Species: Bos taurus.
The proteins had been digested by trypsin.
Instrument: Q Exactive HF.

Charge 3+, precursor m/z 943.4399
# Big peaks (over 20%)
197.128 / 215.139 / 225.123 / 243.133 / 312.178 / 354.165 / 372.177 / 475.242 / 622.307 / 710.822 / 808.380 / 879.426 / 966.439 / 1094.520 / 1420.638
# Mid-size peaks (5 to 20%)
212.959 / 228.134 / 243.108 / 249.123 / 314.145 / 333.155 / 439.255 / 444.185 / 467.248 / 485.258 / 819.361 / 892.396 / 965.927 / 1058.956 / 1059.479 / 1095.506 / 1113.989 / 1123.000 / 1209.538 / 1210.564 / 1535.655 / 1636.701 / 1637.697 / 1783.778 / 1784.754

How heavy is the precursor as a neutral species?
2827.298 Da, from (m/z − 1.00728) × 3.

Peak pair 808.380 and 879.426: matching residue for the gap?
A gap of 71.046 fits alanine (A), residue mass 71.037.

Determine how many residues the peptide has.
Number of residues: 23.

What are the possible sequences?
ELELVQN[Deamidated]AFFTDPNDQSAWFYHR [90%]

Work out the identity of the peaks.
215.139: a2
225.123: b2-H2O
228.134: internal VQ
243.133: b2
249.123: internal FT
312.178: y2
354.165: b3-H2O
372.177: b3
467.248: b4-H2O
475.242: y3
485.258: b4
622.307: y4
710.822: y11²⁺
808.380: y5
879.426: y6
892.396: y14²⁺
965.927: y15²⁺
1058.956: y17²⁺
1094.520: y8
1113.989: y18-H2O²⁺
1123.000: y18²⁺
1209.538: y9
1420.638: y11
1535.655: y12
1636.701: y13
1637.697: y13 isotope
1783.778: y14

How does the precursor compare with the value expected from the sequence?
Against the calculated m/z of 943.4365, the error is +3.6 ppm.

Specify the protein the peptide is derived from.
Geranylgeranyl transferase type-2 subunit alpha (RABGGTA, Q5EA80), residues 211 to 233; number of other genes with the same peptide: 1.